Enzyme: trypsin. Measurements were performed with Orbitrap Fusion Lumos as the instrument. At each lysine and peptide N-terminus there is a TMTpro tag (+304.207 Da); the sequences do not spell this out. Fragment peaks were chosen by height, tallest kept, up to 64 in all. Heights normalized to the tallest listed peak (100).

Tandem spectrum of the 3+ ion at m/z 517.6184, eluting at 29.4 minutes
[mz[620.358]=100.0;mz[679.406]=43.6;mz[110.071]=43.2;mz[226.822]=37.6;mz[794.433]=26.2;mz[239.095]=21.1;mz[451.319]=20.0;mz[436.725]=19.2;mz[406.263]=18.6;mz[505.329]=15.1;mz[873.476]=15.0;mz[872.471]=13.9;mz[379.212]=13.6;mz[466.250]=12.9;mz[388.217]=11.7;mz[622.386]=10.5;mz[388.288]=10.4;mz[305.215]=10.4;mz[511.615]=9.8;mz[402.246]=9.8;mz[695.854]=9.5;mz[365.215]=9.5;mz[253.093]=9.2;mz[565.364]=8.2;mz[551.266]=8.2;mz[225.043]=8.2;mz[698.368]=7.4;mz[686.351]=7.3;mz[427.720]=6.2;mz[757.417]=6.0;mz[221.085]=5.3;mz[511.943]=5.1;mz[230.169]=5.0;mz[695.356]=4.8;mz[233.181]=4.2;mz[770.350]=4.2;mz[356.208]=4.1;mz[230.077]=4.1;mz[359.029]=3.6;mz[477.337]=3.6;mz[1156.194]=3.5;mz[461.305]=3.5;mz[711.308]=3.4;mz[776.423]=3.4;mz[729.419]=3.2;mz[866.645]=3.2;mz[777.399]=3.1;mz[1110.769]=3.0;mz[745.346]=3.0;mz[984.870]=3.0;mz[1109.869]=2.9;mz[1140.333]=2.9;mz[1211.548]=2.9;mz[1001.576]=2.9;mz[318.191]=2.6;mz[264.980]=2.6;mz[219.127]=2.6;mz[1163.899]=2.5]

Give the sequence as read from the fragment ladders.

At charge 3+, a precursor m/z of 517.6184 gives a neutral mass of 1549.833 Da.

y series | from C-terminus | start H2O + H+ (19.018):
y1 451.319: +432.301 = K(+304.21)
y2 565.364: +114.045 = N
y3 622.386: +57.022 = G
y4 679.406: +57.020 = G
y5 794.433: +115.027 = tentatively D
The gap from the last y ion to the whole peptide (MH+) is 756.41, which corresponds to a stretch that the mass alone does not identify

Beginning at a proton (1.007), read the b ions from the N-terminus:
b1 406.263: +405.256 = T with the terminal +304.21
b2 505.329: +99.066 = V
b3 620.358: +115.029 = D
b4 757.417: +137.059 = H

From these steps alone: TVDH<115.027>GGNK.

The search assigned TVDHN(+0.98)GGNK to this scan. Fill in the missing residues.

115.027: N(+0.98), 115.027 by calculation
Calculated mass 1549.835 Da; observed 1549.833 Da.

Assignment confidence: 99%
Ions assigned: 110.071 imm H, 230.077 int(N(+0.98)GG), 253.093 int(DH), 305.215 intact tag, 379.212 b4++, 406.263 b1, 427.720 b5-H2O++, 436.725 b5++, 451.319 y1, 466.250 y6++, 477.337 a2, 505.329 b2, 511.615 precursor-H2O+++, 511.943 precursor-NH3+++, 565.364 y2, 620.358 b3, 622.386 y3, 679.406 y4, 729.419 a4, 757.417 b4, 777.399 y5-NH3, 794.433 y5